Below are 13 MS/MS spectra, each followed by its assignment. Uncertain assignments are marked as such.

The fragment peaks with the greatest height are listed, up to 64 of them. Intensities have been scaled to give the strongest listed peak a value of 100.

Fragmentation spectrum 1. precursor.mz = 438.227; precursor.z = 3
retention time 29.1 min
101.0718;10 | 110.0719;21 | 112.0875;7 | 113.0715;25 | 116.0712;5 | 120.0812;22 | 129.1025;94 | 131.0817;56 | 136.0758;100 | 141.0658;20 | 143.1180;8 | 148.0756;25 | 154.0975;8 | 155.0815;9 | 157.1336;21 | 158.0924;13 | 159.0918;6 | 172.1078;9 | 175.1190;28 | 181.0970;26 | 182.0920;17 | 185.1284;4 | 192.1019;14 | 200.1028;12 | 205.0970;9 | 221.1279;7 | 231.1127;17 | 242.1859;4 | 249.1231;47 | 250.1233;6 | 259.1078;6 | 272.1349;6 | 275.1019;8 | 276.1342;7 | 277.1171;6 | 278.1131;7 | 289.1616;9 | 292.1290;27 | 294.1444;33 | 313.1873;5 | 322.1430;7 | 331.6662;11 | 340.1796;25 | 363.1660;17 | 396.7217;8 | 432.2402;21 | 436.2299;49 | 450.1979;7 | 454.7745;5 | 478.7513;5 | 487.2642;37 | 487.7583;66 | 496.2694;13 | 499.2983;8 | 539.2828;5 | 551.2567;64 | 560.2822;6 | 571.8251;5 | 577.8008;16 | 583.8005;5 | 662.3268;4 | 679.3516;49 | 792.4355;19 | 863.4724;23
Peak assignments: 136.08 Imm-Y, 487.76 y_8-NH3++, 551.26 y_4, 131.08 a_1, 436.23 y_3, 679.35 y_5, 487.26 y_8-H2O++, 294.14 a_2, 175.12 y_1, 292.13 YQ internal, 340.18 y_5++, 863.47 y_7, 120.08 Imm-F, 157.13 AI-CO internal, 432.24 y_7++, 792.44 y_6, 363.17 YQA internal, 577.80 y_9++, 158.09 y_1-NH3, 496.27 y_8++, 200.10 QA internal, 331.67 y_5-NH3++, 101.07 Imm-Q, 172.11 QA-CO internal, 289.16 y_2, 396.72 y_6++, 450.20 b_3, 276.13 y_4++, 112.09 Imm-R-NH3, 322.14 b_2, 272.13 y_2-NH3, 313.19 QAI internal, 242.19 IK internal, 185.13 AI internal, 662.33 y_5-NH3
Peptide: [Carbamidomethyl]-TYQAIKDFNR (high)
Calculated monoisotopic mass: 1311.6571 Da; Intensity explained: 66%; Precursor neutral mass: 1311.659 Da; Stretches of unproven order: none

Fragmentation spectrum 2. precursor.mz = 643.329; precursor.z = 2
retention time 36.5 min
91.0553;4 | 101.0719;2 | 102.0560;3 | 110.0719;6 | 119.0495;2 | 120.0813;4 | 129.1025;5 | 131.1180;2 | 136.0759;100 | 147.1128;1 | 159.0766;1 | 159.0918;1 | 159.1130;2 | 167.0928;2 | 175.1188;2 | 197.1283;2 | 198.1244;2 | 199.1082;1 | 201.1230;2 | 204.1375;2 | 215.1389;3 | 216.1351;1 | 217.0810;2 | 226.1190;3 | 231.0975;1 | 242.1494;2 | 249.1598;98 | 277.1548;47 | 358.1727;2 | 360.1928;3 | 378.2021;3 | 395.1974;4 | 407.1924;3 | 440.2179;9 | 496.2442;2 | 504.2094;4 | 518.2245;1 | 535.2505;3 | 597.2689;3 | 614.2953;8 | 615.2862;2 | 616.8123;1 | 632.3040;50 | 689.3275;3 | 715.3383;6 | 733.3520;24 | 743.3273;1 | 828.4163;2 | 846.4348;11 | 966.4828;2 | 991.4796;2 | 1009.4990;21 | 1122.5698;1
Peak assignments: 136.08 Imm-Y, 249.16 a_2, 632.30 y_5, 277.15 b_2, 733.35 y_6, 1009.50 y_8, 846.43 y_7, 440.22 b_3, 614.30 y_5-H2O, 715.34 y_6-H2O, 129.10 y_1-H2O, 226.12 PQ internal, 378.20 YLT internal, 407.19 y_3, 535.25 y_4, 215.14 LT internal, 360.19 YLT-H2O internal, 358.17 y_6-H2O++, 496.24 y_8-H2O++, 101.07 Imm-Q, 991.48 y_8-H2O, 198.12 PQ-CO internal, 197.13 LT-H2O internal, 199.11 TP internal, 147.11 y_1, 518.22 y_4-NH3
Peptide: YLYLTPQD[Dehydrated]YK (high)
Calculated monoisotopic mass: 1284.6390 Da; Intensity explained: 87%; Precursor neutral mass: 1284.643 Da; Stretches of unproven order: Y1-L2, D8-Y9

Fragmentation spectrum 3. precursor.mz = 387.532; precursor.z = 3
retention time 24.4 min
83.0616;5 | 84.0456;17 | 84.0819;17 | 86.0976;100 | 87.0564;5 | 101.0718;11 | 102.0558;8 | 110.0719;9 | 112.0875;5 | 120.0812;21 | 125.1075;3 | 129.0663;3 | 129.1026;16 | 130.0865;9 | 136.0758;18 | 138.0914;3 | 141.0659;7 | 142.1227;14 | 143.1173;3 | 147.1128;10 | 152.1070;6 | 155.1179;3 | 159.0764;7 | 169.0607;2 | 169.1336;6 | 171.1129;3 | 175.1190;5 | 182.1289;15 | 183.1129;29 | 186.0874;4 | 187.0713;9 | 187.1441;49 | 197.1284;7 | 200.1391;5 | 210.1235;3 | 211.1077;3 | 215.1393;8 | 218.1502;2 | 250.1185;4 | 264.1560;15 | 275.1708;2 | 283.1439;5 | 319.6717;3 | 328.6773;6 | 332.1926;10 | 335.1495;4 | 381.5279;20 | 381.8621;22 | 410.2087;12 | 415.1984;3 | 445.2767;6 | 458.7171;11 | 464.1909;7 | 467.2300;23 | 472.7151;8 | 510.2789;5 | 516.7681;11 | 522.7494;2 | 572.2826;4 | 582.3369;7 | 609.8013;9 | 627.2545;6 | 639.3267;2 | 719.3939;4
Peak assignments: 467.23 y_7++, 381.86 p-H2O+++ isotope, 381.53 p-H2O+++, 136.08 Imm-Y, 84.05 Imm-E-H2O, 264.16 y_4++, 410.21 y_6++, 101.07 a_1, 458.72 y_7-NH3++, 516.77 y_8++, 102.06 Imm-E, 328.68 y_5++, 175.12 y_1, 112.09 Imm-R-NH3, 200.14 a_2, 510.28 y_4-NH3, 87.06 Imm-N, 210.12 b_2-H2O, 211.11 b_2-NH3, 319.67 y_5-H2O++, 639.33 y_5-NH3
Peptide: QVNYEVD[Dehydrated]RR (high)
Calculated monoisotopic mass: 1159.5734 Da; Intensity explained: 32%; Precursor neutral mass: 1159.574 Da; Stretches of unproven order: V6-R8

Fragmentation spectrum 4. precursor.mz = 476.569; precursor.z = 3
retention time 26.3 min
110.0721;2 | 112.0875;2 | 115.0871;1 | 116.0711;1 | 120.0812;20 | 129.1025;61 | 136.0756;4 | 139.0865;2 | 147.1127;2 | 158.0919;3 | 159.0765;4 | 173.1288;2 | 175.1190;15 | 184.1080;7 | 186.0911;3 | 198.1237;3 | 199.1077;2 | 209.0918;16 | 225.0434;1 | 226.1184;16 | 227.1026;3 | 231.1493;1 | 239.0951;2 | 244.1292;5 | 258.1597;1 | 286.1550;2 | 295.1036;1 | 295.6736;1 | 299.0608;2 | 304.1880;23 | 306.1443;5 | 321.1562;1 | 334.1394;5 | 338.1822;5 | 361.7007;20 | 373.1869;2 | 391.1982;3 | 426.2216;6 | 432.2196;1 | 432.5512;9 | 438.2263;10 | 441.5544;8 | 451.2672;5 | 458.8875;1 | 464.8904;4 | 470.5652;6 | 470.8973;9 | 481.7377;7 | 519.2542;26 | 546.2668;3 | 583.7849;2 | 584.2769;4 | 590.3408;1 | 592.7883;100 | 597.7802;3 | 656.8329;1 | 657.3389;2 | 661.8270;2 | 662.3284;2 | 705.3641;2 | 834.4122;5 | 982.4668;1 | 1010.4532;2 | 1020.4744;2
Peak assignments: 592.79 y_8++, 519.25 y_7++, 304.19 y_4++, 361.70 y_5++, 120.08 Imm-F, 226.12 b_2-H2O, 175.12 y_1, 438.23 y_9+++, 470.90 p-NH3+++, 426.22 y_6++, 470.57 p-H2O+++, 306.14 FE[Carbamidomethyl]-CO internal, 334.14 FE[Carbamidomethyl] internal, 338.18 y_2, 451.27 y_3, 834.41 y_6-NH3, 244.13 b_2, 136.08 Imm-Y, 584.28 y_8-NH3++, 227.10 b_2-NH3, 158.09 y_1-NH3, 391.20 b_3, 373.19 b_3-H2O, 112.09 Imm-R-NH3, 705.36 y_5-NH3, 1020.47 y_7-NH3, 583.78 y_8-H2O++, 295.67 y_4-NH3++, 321.16 y_2-NH3, 590.34 y_4-NH3, 656.83 y_9++
Peptide: DKFE[Carbamidomethyl]EDRIYR (moderate)
Precursor neutral mass: 1426.685 Da

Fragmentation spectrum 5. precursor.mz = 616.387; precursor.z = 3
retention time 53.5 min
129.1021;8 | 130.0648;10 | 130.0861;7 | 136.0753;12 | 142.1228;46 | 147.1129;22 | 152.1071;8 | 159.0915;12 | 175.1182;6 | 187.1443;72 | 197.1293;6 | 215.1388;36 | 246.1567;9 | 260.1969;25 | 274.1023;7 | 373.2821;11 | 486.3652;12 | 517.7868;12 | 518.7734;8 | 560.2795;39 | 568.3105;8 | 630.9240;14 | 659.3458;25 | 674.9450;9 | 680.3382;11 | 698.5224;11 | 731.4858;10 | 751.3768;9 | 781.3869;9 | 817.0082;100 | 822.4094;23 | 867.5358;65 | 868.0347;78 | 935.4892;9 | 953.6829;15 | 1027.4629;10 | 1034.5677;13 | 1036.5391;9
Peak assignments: 817.01 y_15++, 868.03 y_16++ isotope, 187.14 y_3++, 867.54 y_16++, 215.14 b_2, 260.20 y_2, 147.11 y_1, 953.68 y_9, 630.92 y_11++, 486.37 y_4, 373.28 y_3, 698.52 y_6, 781.39 b_7, 1036.54 b_10, 129.10 y_1-H2O, 518.77 b_10++, 130.09 y_1-NH3, 274.10 TGD internal, 197.13 b_2-H2O
Peptide: LTGDLSH[Carbamidomethyl]LAAIVILLLK (moderate)
Precursor neutral mass: 1846.139 Da

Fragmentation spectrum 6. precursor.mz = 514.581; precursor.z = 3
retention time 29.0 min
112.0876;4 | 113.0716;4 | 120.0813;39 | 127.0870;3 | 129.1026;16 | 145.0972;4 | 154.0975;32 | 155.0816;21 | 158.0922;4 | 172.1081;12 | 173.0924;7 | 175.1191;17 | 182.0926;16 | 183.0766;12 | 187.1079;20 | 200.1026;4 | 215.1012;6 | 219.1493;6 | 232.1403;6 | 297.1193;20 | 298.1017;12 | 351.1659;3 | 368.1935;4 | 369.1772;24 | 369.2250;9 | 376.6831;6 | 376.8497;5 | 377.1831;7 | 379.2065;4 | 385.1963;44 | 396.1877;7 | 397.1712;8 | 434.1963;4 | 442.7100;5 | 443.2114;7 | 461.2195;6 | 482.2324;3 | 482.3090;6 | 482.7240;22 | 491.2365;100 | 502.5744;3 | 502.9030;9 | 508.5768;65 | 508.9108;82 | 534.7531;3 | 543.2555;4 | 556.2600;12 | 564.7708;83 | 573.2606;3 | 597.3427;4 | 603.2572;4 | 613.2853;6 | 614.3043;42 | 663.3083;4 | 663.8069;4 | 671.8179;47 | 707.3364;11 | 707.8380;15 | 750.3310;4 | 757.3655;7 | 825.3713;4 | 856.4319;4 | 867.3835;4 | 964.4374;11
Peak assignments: 491.24 y_8++, 564.77 y_9++, 508.91 p-H2O+++ isotope, 508.58 p-H2O+++, 671.82 y_11++, 385.20 y_6++, 614.30 y_10++, 120.08 Imm-F, 482.72 y_8-NH3++, 297.12 b_3-H2O, 187.11 DV-CO internal, 175.12 y_1, 182.09 b_2-H2O, 707.84 y_12++ isotope, 556.26 y_9-NH3++, 298.10 b_3-NH3, 183.08 b_2-NH3, 172.11 a_2, 964.44 y_8-NH3, 707.34 y_12++, 397.17 b_4-NH3, 396.19 b_4-H2O, 376.68 y_6-NH3++, 215.10 DV internal, 613.29 y_5, 232.14 y_2, 442.71 y_7++, 200.10 b_2, 434.20 y_7-NH3++, 543.26 b_5-H2O, 867.38 y_7-NH3, 112.09 Imm-R-NH3, 379.21 y_3, 663.81 y_11-NH3++ isotope, 663.31 y_11-NH3++, 158.09 y_1-NH3, 750.33 PDRD[Dehydrated]HF internal, 573.26 b_10-H2O++, 482.23 y_8-H2O++
Peptide: QADVFPDRD[Dehydrated]HFGR (high)
Calculated monoisotopic mass: 1540.7171 Da; Intensity explained: 79%; Precursor neutral mass: 1540.721 Da; Stretches of unproven order: D9-H10

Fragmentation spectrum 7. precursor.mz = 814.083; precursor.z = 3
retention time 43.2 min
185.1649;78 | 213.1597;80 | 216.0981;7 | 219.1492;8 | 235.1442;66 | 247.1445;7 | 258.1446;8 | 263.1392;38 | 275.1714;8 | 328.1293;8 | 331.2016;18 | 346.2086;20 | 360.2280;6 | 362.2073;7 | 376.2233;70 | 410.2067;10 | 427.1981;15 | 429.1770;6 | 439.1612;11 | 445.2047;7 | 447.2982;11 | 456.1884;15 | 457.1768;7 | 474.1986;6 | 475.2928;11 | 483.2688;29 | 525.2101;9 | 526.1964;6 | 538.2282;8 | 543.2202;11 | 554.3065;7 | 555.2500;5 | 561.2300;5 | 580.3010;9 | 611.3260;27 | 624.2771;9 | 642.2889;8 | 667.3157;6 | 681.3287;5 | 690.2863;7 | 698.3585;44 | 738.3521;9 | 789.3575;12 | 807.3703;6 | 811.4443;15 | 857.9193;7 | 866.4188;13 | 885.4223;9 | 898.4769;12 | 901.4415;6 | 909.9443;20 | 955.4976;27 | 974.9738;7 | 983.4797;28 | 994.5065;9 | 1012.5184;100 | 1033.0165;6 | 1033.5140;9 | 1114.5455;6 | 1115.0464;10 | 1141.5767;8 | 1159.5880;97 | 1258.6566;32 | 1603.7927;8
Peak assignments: 1012.52 y_11, 1159.59 y_12, 213.16 b_2, 185.16 a_2, 376.22 b_3, 235.14 VY-CO internal, 698.36 y_7, 263.14 VY internal, 1258.66 y_13, 483.27 y_4, 983.48 y_19++, 955.50 y_10, 611.33 y_6, 909.94 y_18++, 346.21 y_3, 811.44 y_8, 898.48 y_9, 447.30 a_4, 475.29 b_4, 1115.05 y_21++ isotope, 410.21 YVF internal, 1033.51 y_20++ isotope, 580.30 y_12++, 994.51 y_11-H2O, 1603.79 y_16, 219.15 VF-CO internal, 258.14 y_2-NH3, 275.17 y_2, 1141.58 y_12-H2O, 247.14 VF internal, 974.97 y_19-NH3++, 554.31 y_5, 857.92 y_17-NH3++, 362.21 VYV internal, 216.10 SQ internal, 1033.02 y_20++, 1114.55 y_21++, 474.20 QD[Dehydrated]FT internal, 681.33 y_7-NH3
Peptide: LVYVFSQD[Dehydrated]FTVFGGSLSGAHAQK (moderate); alternatively LVYVFSQDFT[Dehydrated]VFGGSLSGAHAQK (very low)
Precursor neutral mass: 2439.227 Da

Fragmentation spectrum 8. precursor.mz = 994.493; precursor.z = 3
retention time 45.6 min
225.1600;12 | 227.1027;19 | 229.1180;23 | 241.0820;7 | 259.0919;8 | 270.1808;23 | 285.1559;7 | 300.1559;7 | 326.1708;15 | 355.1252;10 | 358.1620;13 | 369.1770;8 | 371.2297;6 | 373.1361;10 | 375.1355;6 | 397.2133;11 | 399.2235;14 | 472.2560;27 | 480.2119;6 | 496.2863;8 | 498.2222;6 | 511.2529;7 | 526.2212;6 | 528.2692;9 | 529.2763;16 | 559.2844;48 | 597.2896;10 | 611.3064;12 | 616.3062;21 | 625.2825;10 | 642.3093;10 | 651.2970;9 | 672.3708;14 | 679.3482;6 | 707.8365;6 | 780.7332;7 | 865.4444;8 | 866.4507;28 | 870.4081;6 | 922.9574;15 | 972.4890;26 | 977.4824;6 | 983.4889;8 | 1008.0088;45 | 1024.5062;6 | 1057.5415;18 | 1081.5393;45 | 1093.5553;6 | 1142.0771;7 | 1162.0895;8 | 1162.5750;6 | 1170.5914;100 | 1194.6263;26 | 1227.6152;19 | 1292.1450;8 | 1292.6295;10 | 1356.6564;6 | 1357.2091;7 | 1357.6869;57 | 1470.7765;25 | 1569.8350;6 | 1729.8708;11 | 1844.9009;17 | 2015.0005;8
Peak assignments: 1170.59 y_20++, 1357.69 y_11, 559.28 y_5, 1081.54 y_9, 1008.01 y_17++, 866.45 y_7, 472.26 y_4, 1194.63 y_10, 972.49 y_16++, 1470.78 y_12, 229.12 VE internal, 270.18 b_3, 227.10 PE internal, 1227.62 y_21++, 1057.54 y_18++, 1844.90 y_15, 922.96 y_15++, 326.17 PEV internal, 672.37 y_6, 399.22 b_4, 358.16 VEE internal, 611.31 PEVAVD internal, 1729.87 y_14, 373.14 EEN internal, 355.13 EEN-H2O internal, 642.31 b_6, 625.28 b_6-NH3, 528.27 b_5, 1162.09 y_20-NH3++, 1292.15 y_22++, 865.44 y_14++, 2015.00 y_17, 259.09 EE internal, 300.16 EVA internal, 241.08 EE-H2O internal, 679.35 y_11++, 1569.84 y_13, 371.23 a_4, 375.14 VDC[Carbamidomethyl] internal, 1356.66 y_23++, 977.48 y_8-NH3
Peptide: GLVEENPEVAVDC[Carbamidomethyl]VIYLSQH[Carbamidomethyl]ISPAER (moderate)
Precursor neutral mass: 2980.457 Da

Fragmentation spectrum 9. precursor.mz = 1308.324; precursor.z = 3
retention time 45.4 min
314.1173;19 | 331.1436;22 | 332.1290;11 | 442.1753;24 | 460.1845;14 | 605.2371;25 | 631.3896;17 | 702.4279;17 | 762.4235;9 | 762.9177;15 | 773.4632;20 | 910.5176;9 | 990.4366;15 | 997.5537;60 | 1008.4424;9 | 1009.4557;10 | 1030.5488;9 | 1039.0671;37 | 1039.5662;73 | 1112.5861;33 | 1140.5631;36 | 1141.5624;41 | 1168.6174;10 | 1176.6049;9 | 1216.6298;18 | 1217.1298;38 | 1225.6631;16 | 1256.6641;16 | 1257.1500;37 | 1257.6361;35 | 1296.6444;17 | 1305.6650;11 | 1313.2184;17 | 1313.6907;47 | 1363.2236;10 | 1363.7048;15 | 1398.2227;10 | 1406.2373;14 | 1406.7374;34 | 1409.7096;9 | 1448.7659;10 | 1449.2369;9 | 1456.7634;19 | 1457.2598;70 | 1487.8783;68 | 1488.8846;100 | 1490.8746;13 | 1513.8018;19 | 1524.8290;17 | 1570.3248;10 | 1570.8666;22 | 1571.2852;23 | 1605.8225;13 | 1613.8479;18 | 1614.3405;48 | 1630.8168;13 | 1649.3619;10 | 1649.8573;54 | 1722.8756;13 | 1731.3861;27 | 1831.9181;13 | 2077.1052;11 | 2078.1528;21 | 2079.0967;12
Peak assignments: 1039.57 y_19++, 1457.26 y_26++, 997.55 y_9, 1649.86 y_30++, 1614.34 y_29++, 1313.69 y_23++, 1257.15 y_22++, 1406.74 y_25++, 1112.59 y_10, 1731.39 y_31++, 605.24 b_5-H2O, 442.18 b_4-H2O, 331.14 MAQ internal, 773.46 y_7, 314.12 b_3-H2O, 1513.80 y_27++, 702.43 y_6, 631.39 y_5, 1524.83 y_14, 1225.66 y_11, 762.92 y_14++, 990.44 b_9-H2O, 460.18 b_4, 1722.88 y_31-NH3++, 1605.82 y_29-NH3++, 332.13 b_3, 1363.22 y_24++, 1168.62 y_21-NH3++, 1448.77 y_26-NH3++, 1398.22 y_25-NH3++, 1008.44 b_9, 1030.55 y_19-H2O++, 910.52 y_8
Peptide: EMAQYASNITSVLC[Carbamidomethyl]QFPSQQIAN[Deamidated]ILDSHAATLNRK isolated at M+2 (low); alternatively EMAQYASNITSVLC[Carbamidomethyl]Q[Deamidated]FPSQQIANILDSHAATLNRK isolated at M+2 (very low); alternatively EMAQYASNITSVLC[Carbamidomethyl]QFPSQQ[Deamidated]IANILDSHAATLNRK isolated at M+2 (very low); alternatively EMAQYASNITSVLC[Carbamidomethyl]QFPSQ[Deamidated]QIANILDSHAATLNRK isolated at M+2 (very low)
Precursor neutral mass: 3921.950 Da (M+2 peak)

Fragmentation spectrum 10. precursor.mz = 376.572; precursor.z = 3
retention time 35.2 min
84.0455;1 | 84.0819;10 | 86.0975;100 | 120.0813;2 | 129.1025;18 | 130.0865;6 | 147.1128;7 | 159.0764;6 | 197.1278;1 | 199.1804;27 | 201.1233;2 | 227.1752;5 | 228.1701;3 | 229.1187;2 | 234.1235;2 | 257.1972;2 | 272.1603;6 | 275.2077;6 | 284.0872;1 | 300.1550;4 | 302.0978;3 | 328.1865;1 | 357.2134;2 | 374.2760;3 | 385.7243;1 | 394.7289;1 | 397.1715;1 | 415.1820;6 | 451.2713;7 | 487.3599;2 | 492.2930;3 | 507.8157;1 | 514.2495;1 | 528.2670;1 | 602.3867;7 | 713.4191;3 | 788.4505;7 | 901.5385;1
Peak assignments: 86.10 Imm-L/I, 199.18 a_2, 129.10 y_1-H2O, 84.08 Imm-K-NH3, 147.11 y_1, 788.45 y_6, 451.27 y_7++, 602.39 y_5, 272.16 LE[Carbamidomethyl]-CO internal, 275.21 y_2, 415.18 LE[Carbamidomethyl]D internal, 130.09 y_1-NH3, 227.18 b_2, 300.16 LE[Carbamidomethyl] internal, 302.10 E[Carbamidomethyl]D internal, 374.28 y_3, 228.17 VK internal, 229.12 DL internal, 487.36 y_4, 201.12 DL-CO internal, 257.20 y_2-H2O, 528.27 LLE[Carbamidomethyl]D internal, 328.19 DLV internal, 901.54 y_7, 507.82 y_8++, 514.25 E[Carbamidomethyl]DLV internal, 385.72 y_6-H2O++, 394.73 y_6++, 284.09 E[Carbamidomethyl]D-H2O internal, 397.17 LE[Carbamidomethyl]D-H2O internal
Peptide: LLLE[Carbamidomethyl]DLVKK (high)
Calculated monoisotopic mass: 1126.6962 Da; Intensity explained: 92%; Precursor neutral mass: 1126.694 Da; Stretches of unproven order: none

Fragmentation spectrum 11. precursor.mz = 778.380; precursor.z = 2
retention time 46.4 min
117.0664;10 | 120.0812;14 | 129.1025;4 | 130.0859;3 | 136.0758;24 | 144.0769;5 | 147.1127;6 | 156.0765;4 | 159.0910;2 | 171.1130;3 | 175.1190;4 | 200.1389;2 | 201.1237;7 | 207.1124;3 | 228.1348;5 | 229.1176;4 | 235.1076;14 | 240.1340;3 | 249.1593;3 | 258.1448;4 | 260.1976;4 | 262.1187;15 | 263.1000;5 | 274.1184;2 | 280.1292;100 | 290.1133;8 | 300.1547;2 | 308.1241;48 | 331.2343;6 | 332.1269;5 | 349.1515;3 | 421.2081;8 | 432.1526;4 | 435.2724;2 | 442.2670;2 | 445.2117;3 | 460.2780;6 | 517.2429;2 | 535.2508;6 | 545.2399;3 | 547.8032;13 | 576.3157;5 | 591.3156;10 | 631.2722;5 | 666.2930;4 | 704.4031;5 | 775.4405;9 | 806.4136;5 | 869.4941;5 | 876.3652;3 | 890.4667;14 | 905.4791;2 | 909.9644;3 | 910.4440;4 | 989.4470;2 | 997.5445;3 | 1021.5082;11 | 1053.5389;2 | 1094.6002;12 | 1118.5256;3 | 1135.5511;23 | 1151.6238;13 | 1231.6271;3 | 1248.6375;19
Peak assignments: 280.13 a_2, 308.12 b_2, 136.08 Imm-Y, 1135.55 y_10, 1248.64 y_11, 890.47 y_8, 1021.51 y_9, 117.07 a_1, 591.32 y_5, 775.44 y_7, 421.21 b_3, 290.11 b_2-H2O, 147.11 y_1, 331.23 y_3, 535.25 b_4, 460.28 y_4, 332.13 MEA internal, 704.40 y_6, 228.13 LN internal, 129.10 y_1-H2O, 432.15 NMDA internal, 666.29 b_5, 260.20 y_2, 1118.53 y_10-NH3, 130.09 y_1-NH3, 445.21 AIME internal, 300.15 DAI internal, 517.24 b_4-H2O, 442.27 y_4-H2O, 200.14 LN-CO internal
Peptide: [Carbamidomethyl]-SYLNMDAIMEAIK (moderate)
Precursor neutral mass: 1554.745 Da

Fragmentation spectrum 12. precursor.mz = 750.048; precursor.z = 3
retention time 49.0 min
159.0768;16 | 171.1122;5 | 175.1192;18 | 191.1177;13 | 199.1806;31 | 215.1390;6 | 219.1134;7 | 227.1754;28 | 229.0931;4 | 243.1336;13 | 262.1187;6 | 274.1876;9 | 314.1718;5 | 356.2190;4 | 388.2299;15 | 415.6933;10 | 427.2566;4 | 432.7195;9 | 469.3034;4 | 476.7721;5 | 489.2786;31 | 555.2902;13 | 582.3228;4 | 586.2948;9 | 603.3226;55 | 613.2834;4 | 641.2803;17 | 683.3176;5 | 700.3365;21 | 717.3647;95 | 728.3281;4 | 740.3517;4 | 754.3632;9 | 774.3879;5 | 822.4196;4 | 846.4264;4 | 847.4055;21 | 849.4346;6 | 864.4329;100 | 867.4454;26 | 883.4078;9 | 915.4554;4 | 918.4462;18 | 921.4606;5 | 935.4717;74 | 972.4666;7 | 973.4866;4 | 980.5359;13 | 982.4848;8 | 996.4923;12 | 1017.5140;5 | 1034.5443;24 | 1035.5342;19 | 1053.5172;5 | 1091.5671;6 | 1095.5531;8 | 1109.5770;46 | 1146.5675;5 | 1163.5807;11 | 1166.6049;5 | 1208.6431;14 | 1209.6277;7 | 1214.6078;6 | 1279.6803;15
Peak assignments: 864.43 y_7, 717.36 y_6, 935.47 y_8, 603.32 y_5, 489.28 y_4, 199.18 a_2, 227.18 b_2, 1034.54 y_9, 700.34 y_6-NH3, 847.41 y_7-NH3, 175.12 y_1, 918.45 y_8-NH3, 388.23 y_3, 191.12 AF-CO internal, 243.13 LE internal, 1163.58 y_10, 432.72 y_7++, 274.19 y_2, 586.29 y_5-NH3, 219.11 AF internal, 972.47 b_8, 1214.61 b_10, 262.12 FN internal, 215.14 LE-CO internal, 171.11 VA internal, 314.17 LEA internal, 1017.51 y_9-NH3, 469.30 b_4, 229.09 NN internal, 356.22 LLE internal, 846.43 y_7-H2O, 427.26 LLEA internal
Peptide: LLLEAMDE[Carbamidomethyl]LEVAFNNTNVR (very low); alternatively LLLEAMD[Carbamidomethyl]ELEVAFNNTNVR (very low); alternatively LLLEAM[Carbamidomethyl]DELEVAFNNTNVR (very low)
Precursor neutral mass: 2247.122 Da

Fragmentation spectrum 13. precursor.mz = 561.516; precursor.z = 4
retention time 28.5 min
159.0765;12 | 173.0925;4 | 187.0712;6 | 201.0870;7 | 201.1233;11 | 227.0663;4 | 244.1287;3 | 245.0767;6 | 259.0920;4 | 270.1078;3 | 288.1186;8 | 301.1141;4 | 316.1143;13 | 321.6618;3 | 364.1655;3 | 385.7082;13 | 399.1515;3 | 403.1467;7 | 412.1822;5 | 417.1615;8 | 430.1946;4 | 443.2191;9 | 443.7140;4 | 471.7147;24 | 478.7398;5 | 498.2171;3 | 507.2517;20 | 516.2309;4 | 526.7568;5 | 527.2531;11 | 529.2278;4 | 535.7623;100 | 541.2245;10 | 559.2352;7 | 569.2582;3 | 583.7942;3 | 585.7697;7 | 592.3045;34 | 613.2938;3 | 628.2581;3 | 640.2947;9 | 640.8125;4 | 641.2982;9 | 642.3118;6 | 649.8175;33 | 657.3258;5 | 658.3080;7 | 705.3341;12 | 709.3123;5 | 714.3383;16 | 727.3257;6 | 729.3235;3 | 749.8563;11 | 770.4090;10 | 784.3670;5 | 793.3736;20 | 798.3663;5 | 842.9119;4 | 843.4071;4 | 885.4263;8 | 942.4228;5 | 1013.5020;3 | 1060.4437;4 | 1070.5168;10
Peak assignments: 535.76 y_9++, 592.30 y_10++, 649.82 y_11++, 793.37 y_14++, 507.25 y_8++, 714.34 y_12++, 385.71 y_5++, 316.11 GEE internal, 159.08 TG internal, 705.33 y_12-H2O++, 749.86 y_13++, 527.25 y_9-NH3++, 541.22 b_6-H2O, 1070.52 y_9, 770.41 y_5, 443.22 y_6++, 641.30 y_11-NH3++, 640.29 b_7-H2O, 288.12 TGE internal, 417.16 TGEE internal, 559.24 b_6, 403.15 SAED internal, 201.09 AE internal, 658.31 b_7, 727.33 b_8-H2O, 245.08 ED internal, 187.07 GE internal, 657.33 y_4, 526.76 y_9-H2O++, 412.18 b_5-H2O, 798.37 b_9-H2O, 784.37 y_14-H2O++, 478.74 y_7++, 173.09 AT internal, 843.41 y_15++ isotope, 1060.44 b_11, 227.07 ED-H2O internal, 259.09 EE internal, 301.11 GGAD internal, 640.81 y_11-H2O++, 842.91 y_15++, 430.19 b_5, 1013.50 y_8, 583.79 y_10-NH3++, 244.13 b_3, 270.11 TGE-H2O internal
Peptide: AATGEEVSAEDLGGADLH[Carbamidomethyl]C[Carbamidomethyl]RK (moderate)
Precursor neutral mass: 2242.035 Da

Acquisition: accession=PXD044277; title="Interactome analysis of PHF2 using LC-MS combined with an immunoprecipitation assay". The sample material stems from Homo sapiens. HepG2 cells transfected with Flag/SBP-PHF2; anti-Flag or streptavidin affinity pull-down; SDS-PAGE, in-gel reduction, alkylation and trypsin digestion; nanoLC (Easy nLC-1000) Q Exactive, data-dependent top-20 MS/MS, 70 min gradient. Protease: trypsin. Run on Q Exactive, fragmented with HCD.